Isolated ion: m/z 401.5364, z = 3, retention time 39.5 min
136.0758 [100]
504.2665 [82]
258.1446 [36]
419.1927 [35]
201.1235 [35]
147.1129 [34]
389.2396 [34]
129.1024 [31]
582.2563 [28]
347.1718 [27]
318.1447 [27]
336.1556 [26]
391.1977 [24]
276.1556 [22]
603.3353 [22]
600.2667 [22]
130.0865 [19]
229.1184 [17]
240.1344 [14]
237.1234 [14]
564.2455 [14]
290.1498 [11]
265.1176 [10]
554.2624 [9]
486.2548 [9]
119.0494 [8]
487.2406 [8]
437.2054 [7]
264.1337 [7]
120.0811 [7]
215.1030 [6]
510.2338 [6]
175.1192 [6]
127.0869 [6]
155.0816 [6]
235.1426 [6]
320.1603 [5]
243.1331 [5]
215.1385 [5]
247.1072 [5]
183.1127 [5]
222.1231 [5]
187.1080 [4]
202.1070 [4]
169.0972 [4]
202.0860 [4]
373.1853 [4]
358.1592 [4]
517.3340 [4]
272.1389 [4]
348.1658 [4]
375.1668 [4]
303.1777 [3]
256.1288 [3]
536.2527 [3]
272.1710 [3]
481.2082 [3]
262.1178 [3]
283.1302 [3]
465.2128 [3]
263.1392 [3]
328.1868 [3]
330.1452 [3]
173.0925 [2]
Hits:
- TYTAYVDLEK (very likely, 95%)
Calculated mass: 1201.5867 Da; Intensity explained: 76%; Neutral mass: 1201.587 Da; Residues whose order the peaks leave open: T1-Y2, T3-A4
Interpreted peaks:
mz,ion
136.0758,imm(Y)
504.2665,y4
258.1446,y2-H2O
419.1927,b4-H2O
201.1235,int. DL-CO
147.1129,y1
389.2396,y3
129.1024,y1-H2O
582.2563,b5-H2O
318.1447,int. YTA-H2O
336.1556,int. YTA
276.1556,y2
603.3353,y5
600.2667,b5
130.0865,y1-NH3
229.1184,int. DL
237.1234,a2
265.1176,b2
486.2548,y4-H2O
487.2406,y4-NH3
437.2054,b4
215.1030,int. VD
155.0816,int. TA-H2O
235.1426,int. YV-CO
243.1331,int. LE
215.1385,int. LE-CO
247.1072,b2-H2O
187.1080,int. VD-CO
358.1592,int. DLE
263.1392,int. YV
328.1868,int. VDL
173.0925,int. TA

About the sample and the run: The sample was sourced from Homo sapiens. Proteins were cut into peptides with trypsin. Frag. method: HCD.